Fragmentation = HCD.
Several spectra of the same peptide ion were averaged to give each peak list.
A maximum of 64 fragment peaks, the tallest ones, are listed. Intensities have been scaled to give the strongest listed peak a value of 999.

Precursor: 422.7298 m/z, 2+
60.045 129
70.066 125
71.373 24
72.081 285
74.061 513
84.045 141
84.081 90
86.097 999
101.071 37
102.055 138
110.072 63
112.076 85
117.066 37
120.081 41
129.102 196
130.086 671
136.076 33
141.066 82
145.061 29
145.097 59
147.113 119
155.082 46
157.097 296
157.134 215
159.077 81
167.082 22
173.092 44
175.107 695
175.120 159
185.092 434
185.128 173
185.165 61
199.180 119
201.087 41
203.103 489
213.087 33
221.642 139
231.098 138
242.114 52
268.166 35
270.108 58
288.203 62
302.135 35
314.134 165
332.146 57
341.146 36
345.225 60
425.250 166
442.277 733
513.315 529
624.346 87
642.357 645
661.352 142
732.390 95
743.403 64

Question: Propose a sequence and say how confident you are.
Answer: TTEAPGLR (firm, 99%)

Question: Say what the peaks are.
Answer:
* 175.120 = y1+
* 288.203 = y2+
* 345.225 = y3+
* 442.277 = y4+
* 221.642 = y4++
* 513.315 = y5+
* 642.357 = y6+
* 743.403 = y7+
* 203.103 = b2+
* 332.146 = b3+
* 425.250 = y4-NH3+
* 624.346 = y6-H2O+
* 185.092 = b2-H2O+
* 314.134 = b3-H2O+
* 74.061 = a1+
* 175.107 = a2+
* 155.082 = internal PG
* 173.092 = internal EA-CO
* 201.087 = internal EA
* 213.087 = internal TE-H2O
* 231.098 = internal TE
* 268.166 = internal PGL
* 302.135 = internal TEA
* 70.066 = imm. P
* 84.045 = imm. E-H2O
* 86.097 = imm. L/I
* 102.055 = imm. E

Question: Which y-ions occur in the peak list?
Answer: y1, y2, y3, y4, y5, y6 and y7.

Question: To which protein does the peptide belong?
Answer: Lysine-specific permease LysP (lysP, P25737), residues 7 to 14.